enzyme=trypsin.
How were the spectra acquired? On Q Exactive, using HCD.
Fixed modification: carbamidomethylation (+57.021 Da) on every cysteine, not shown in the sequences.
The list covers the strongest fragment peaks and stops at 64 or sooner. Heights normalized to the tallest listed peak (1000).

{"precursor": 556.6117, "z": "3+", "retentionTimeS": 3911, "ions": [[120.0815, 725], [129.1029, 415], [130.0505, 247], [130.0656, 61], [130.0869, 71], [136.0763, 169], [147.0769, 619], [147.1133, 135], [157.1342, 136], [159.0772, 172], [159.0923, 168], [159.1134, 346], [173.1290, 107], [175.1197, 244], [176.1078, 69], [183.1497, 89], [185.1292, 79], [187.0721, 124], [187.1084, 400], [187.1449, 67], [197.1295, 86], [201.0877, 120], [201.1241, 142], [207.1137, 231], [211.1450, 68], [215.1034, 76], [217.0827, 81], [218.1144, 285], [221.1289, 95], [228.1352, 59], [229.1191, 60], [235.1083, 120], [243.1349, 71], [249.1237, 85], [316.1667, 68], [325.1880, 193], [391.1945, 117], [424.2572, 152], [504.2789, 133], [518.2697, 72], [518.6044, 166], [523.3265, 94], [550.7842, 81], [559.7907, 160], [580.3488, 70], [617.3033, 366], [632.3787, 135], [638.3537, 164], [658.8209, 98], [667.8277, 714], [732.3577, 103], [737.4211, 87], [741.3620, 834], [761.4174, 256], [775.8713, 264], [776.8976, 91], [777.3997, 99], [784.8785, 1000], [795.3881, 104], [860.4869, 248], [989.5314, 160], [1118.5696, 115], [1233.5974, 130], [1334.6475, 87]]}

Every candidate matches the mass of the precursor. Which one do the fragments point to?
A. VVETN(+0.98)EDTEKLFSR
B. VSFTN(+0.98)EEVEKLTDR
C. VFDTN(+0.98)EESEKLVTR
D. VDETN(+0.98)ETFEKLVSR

Option B. Ion matches (b and y): 2 for A, 16 for B, 2 for C and 3 for D.

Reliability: high, 99%
Identified fragments: {"imm F": 120.0815, "a2": 159.1134, "y1": 175.1197, "b2": 187.1084, "int(EV-CO)": 201.1241, "int(SF-CO)": 207.1137, "int(TN(+0.98))": 217.0827, "int(FT-CO)": 221.1289, "int(EV)": 229.1191, "int(SF)": 235.1083, "int(FT)": 249.1237, "b3-H2O": 316.1667, "y3": 391.1945, "y4": 504.2789, "y9-H2O²⁺": 550.7842, "y9²⁺": 559.7907, "y10²⁺": 617.3033, "y5": 632.3787, "y11-H2O²⁺": 658.8209, "y11²⁺": 667.8277, "y12-H2O²⁺": 732.3577, "y12²⁺": 741.3620, "y6": 761.4174, "y13-H2O²⁺": 775.8713, "y13²⁺": 784.8785, "y7": 860.4869, "y8": 989.5314, "y9": 1118.5696, "y10": 1233.5974, "y11": 1334.6475}